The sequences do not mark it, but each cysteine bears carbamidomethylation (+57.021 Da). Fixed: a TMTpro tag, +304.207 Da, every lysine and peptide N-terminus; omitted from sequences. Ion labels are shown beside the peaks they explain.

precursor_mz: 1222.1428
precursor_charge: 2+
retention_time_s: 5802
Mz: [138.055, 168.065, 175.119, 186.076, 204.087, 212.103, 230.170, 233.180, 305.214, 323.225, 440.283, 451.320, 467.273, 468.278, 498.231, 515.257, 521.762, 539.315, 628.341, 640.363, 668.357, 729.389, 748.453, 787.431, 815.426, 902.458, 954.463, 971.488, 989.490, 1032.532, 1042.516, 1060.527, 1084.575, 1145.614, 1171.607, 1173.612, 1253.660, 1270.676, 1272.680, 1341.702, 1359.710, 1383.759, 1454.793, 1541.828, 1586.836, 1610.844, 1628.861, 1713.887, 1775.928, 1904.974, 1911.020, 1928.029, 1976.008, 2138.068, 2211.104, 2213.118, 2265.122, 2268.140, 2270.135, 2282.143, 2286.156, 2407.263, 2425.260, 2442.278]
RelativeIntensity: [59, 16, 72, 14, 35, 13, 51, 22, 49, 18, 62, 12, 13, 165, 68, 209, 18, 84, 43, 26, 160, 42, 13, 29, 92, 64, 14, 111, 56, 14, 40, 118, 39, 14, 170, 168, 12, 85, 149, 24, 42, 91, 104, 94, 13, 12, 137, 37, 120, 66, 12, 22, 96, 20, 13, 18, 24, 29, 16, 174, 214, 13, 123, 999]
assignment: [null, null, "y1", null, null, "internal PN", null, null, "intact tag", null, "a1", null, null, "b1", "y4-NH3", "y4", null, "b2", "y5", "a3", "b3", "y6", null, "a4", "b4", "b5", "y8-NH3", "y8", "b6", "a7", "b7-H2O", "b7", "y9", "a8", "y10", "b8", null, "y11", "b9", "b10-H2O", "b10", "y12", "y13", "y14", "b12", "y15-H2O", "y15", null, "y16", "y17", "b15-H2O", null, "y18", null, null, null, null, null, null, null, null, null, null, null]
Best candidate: YAEFSSALVSINQTIPNER
Conf.: firm
Precursor error: -0.2 ppm
Share of listed intensity explained: 60%
Cleavages seen: 16 of 18
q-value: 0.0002
Observed mass: 2442.271 Da
Residues whose order the peaks leave open: P16-E18

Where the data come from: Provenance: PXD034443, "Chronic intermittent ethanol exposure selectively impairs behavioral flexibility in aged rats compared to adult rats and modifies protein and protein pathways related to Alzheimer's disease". Sample from Rattus norvegicus. Recorded for this sample: material: hippocampus; time: young adult (8 weeks old at start); tmt mix: ethanol gavage and water gavage rats; fraction: 7. Protease used: trypsin. Source instrument: Q Exactive HF.